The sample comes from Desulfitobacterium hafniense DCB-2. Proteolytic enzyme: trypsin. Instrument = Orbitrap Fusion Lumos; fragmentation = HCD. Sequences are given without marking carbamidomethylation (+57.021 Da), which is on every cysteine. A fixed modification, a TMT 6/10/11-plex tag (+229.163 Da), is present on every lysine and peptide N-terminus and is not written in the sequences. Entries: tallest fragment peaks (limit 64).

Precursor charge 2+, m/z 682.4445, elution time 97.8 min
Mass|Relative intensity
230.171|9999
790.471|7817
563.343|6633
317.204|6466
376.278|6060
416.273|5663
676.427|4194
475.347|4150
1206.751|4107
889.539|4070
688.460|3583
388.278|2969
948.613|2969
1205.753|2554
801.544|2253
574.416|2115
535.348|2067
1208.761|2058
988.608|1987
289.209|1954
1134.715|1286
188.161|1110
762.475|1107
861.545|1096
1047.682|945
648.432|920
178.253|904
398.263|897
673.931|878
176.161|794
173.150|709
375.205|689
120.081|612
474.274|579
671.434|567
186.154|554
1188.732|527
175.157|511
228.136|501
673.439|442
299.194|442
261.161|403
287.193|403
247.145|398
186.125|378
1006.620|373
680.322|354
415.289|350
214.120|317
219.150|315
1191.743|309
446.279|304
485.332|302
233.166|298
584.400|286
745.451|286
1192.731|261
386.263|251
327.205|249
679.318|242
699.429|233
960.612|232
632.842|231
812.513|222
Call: SVFLNVVK
Certainty: 99%
Mods: only the fixed ones
Chemical formula: C59[13C]8H112N12[15N]2O15
Mass error: +7.6 ppm
Cleavages seen: 7 of 7
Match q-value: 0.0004
From protein: AAA ATPase (Dhaf_2042, B8FRU1)
Location: 258-265
Neutral mass: 1362.874 Da
Matched peaks: cleaved tag 230.171 | b5 790.471 | b3 563.343 | b1 317.204 | y1 376.278 | b2 416.273 | b4 676.427 | y2 475.347 | b6 889.539 | y4 688.460 | a2 388.278 | y6 948.613 | y5 801.544 | y3 574.416 | a3 535.348 | b7 988.608 | a1 289.209 | a5 762.475 | a6 861.545 | y7 1047.682 | a4 648.432 | b2-H2O 398.263 | parent-NH3^2 673.931 | internal-FLN 375.205 | immonium F 120.081 | internal-VFLN 474.274 | y4-NH3 671.434 | internal-LN 228.136 | parent-H2O^2 673.439 | internal-FL 261.161 | internal-VF 247.145 | internal-NV-CO 186.125 | internal-NV 214.120 | internal-VF-CO 219.150 | internal-FL-CO 233.166 | internal-LNV 327.205 | a7 960.612